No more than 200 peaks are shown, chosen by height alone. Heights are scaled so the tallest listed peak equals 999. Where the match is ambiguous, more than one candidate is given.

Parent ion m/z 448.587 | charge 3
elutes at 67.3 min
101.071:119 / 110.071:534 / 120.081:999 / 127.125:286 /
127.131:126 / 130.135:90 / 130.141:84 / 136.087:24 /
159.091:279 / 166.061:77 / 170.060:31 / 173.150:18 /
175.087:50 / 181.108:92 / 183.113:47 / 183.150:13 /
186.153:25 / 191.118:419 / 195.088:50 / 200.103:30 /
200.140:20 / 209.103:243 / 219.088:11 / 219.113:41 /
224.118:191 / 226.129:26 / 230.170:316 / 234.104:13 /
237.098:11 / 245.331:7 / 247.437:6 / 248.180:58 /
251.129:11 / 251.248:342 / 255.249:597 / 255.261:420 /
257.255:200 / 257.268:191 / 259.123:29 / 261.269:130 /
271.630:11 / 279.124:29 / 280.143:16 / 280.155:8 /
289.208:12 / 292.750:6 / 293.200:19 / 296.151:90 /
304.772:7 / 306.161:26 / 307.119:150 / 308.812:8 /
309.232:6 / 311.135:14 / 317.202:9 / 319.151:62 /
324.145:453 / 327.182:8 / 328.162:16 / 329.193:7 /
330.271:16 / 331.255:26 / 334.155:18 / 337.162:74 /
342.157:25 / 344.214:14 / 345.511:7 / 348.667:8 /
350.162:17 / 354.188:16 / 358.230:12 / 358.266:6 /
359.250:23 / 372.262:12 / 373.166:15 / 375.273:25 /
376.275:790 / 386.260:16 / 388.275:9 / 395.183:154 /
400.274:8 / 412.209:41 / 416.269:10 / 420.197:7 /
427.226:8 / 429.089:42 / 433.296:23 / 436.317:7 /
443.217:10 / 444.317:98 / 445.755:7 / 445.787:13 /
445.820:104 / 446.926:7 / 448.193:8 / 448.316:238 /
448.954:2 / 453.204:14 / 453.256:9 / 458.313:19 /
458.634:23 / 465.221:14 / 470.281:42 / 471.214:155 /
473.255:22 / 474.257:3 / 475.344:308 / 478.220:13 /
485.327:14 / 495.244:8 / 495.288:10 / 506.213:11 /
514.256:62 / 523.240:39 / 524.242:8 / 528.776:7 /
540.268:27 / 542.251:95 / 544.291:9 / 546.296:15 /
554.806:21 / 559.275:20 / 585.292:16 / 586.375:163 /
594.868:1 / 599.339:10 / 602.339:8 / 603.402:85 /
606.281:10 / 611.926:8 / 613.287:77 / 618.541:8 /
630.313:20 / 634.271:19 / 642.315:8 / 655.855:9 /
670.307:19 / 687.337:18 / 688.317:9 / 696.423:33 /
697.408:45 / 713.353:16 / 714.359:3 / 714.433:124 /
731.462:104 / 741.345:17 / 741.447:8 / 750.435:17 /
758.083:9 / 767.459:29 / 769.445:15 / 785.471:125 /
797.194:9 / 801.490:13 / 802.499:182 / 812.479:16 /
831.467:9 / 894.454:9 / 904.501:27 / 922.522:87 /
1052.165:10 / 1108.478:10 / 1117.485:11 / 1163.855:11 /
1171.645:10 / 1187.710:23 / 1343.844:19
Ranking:
#1 AFWHAQQVK[TMT6plex]	99%
Molecular formula: C61[13C]4H95N16[15N]O14 | Backbone bonds with an ion: 7 of 8 | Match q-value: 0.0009 | Observed mass: 1342.739 Da | Order taken from the database: A1-F2
Fragment assignments:
101.071 → immonium Q
110.071 → immonium H
120.081 → immonium F
127.125 → tag reporter
127.131 → tag reporter
130.135 → tag reporter
130.141 → tag reporter
159.091 → immonium W
181.108 → int HA-CO
191.118 → a2
200.103 → int AQ
209.103 → int HA
219.113 → b2
230.170 → tag ion
271.630 → b4++
296.151 → int WH-CO
306.161 → int FW-CO
324.145 → int WH
328.162 → int AQQ
334.155 → int FW
337.162 → int HAQ
358.266 → y1-H2O
359.250 → y1-NH3
376.275 → y1
395.183 → int WHA
458.313 → y2-NH3
465.221 → int HAQQ
470.281 → y6++
471.214 → int FWH
475.344 → y2
514.256 → a4
523.240 → int WHAQ
524.242 → int WHAQ M+1
542.251 → b4
554.806 → y7-NH3++
585.292 → a5
586.375 → y3-NH3
603.402 → y3
613.287 → b5
713.353 → a6
714.359 → a6 M+1
714.433 → y4-NH3
731.462 → y4
741.345 → b6
785.471 → y5-NH3
802.499 → y5
922.522 → y6-NH3

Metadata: The sample originates from Cyprinodon variegatus. Experimental condition: run type: fraction series; material: liver; sex: male; TMT mix: 5 ethinyl estradiol 100 ng/L pools and 5 solvent control (DMSO) pools; time: 7 days exposure. Digestion enzyme: trypsin. Run on LTQ Orbitrap Elite.